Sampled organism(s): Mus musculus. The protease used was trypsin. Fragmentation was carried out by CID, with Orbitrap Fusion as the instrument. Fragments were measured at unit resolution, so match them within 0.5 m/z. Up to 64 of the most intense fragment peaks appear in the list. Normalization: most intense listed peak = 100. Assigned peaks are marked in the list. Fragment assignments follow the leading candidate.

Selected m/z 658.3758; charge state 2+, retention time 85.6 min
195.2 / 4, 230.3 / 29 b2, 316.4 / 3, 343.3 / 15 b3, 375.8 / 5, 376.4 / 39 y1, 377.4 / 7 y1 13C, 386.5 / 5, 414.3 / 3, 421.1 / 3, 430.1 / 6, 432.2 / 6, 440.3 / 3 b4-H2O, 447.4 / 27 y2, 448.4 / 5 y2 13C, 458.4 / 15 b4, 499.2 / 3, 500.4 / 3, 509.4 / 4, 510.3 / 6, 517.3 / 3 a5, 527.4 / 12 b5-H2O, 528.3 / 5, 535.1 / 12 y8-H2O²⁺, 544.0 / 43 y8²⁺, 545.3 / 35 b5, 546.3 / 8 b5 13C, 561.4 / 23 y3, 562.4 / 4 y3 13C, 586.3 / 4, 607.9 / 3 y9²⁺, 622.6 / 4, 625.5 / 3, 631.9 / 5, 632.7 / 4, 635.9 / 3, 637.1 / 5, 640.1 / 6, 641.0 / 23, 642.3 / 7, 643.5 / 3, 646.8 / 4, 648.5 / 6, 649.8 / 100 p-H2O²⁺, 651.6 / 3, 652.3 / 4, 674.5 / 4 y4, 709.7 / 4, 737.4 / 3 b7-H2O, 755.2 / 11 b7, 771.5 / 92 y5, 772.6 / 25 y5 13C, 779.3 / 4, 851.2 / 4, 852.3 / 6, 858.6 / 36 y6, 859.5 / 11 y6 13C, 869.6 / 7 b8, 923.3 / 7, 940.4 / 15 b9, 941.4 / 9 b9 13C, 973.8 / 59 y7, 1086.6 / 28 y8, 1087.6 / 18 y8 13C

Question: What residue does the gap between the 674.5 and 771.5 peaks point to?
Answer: The observed gap, 97.0, agrees with the residue mass of proline (P), 97.1.

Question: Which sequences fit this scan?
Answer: TQIDSPLNAK[TMT6plex] [0.99]

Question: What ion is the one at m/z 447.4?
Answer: m/z 447.4 is due to y2, that is, the last 2 residues (AK), charge 1+.

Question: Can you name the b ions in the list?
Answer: b2, b3, b4, b5, b7, b8 and b9.

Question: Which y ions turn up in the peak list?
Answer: y1, y2, y3, y4, y5, y6, y7, y8 and y9.